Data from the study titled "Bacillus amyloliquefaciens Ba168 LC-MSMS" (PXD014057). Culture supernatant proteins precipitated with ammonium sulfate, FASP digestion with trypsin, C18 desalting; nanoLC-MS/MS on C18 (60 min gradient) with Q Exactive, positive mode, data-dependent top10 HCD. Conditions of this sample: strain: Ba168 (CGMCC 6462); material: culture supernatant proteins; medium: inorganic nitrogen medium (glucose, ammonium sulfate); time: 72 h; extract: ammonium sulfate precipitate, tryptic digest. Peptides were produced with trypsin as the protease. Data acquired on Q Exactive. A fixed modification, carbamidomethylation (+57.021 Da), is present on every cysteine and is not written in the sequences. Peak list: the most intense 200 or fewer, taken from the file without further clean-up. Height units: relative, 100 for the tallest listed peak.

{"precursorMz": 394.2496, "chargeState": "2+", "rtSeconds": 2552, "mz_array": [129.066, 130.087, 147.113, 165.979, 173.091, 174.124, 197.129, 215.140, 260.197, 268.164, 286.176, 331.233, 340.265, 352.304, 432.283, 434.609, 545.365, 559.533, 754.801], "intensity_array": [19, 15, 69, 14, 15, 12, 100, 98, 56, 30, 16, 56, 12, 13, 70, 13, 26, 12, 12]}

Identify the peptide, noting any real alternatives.
1) EILTALK: 99%

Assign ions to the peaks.
147.113 (y1) | 260.197 (y2) | 331.233 (y3) | 432.283 (y4) | 545.365 (y5) | 130.087 (y1-NH3) | 215.140 (a2) | 173.091 (TA internal) | 268.164 (LTA-H2O internal) | 286.176 (LTA internal)

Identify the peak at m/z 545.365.
You are looking at y5 at m/z 545.365, which corresponds to the last 5 residues (LTALK), charge 1+.

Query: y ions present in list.
y1, y2, y3, y4 and y5.